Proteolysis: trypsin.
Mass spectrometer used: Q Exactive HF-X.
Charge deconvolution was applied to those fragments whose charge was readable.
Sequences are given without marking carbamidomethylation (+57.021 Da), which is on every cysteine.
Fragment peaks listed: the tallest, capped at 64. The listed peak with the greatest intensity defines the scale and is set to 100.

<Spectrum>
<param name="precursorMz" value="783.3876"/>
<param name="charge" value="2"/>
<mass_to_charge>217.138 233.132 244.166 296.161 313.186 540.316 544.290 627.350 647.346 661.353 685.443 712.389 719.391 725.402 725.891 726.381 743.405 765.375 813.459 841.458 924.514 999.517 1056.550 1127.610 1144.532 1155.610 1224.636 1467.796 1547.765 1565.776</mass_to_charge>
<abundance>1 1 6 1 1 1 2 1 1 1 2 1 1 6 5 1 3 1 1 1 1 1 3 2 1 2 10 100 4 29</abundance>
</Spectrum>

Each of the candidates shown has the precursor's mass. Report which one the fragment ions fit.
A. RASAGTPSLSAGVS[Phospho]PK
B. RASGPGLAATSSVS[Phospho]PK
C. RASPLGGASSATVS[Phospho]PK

A (RASAGTPSLSAGVS[Phospho]PK). b and y ions matched: 6 for A, 3 for B and 3 for C.

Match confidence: 99%
Ion assignments: y2 244.166; y3-H3PO4 313.186; y6-H3PO4 540.316; b6 544.290; y7-H3PO4 627.350; b15-H3PO4(2+) 661.353; a9 813.459; b9 841.458; y10-H3PO4 924.514; b11 999.517; b12 1056.550; b13 1155.610; b14-H3PO4 1224.636; parent 1565.776